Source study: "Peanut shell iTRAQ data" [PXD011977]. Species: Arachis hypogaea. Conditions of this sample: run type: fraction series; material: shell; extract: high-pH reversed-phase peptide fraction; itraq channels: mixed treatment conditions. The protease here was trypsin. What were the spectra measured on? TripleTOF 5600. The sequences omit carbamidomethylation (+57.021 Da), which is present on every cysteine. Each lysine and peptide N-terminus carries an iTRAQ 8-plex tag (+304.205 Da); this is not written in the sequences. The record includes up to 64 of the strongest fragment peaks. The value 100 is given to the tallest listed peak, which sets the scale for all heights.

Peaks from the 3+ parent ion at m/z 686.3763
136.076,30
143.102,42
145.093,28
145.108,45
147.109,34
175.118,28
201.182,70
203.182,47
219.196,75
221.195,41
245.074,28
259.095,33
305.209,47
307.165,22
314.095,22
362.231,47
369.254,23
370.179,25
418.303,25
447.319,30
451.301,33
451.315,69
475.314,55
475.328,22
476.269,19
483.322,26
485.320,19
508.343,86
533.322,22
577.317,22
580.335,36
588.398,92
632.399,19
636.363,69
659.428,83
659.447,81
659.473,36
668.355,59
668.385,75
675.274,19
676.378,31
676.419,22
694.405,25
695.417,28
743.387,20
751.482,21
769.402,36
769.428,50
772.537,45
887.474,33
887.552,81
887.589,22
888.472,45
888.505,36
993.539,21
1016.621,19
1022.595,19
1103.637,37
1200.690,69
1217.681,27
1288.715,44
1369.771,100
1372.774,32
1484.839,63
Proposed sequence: GILAIDESNATCGK [0.99]
Modifications: only the fixed ones
Molecular formula: C73[13C]14H149N23[15N]2O29S
Calculated mass: 2056.1084 Da
Precursor mass error: -0.7 ppm
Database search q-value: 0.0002
From protein: Fructose-bisphosphate aldolase (Ahy_B09g099913, A0A444XV97)
Taxon: Arachis hypogaea
Measured neutral mass: 2056.107 Da
Order not shown by the fragments: E7-S8
Annotated peaks: 588.398 (b3) | 508.343 (y2) | 659.447 (b4) | 887.552 (b6) | 668.385 (y3) | 451.315 (y1) | 475.314 (b2) | 769.428 (y4) | 362.231 (b1) | 772.537 (b5) | 1288.715 (b10) | 1103.637 (b8) | 447.319 (a2) | 1217.681 (b9)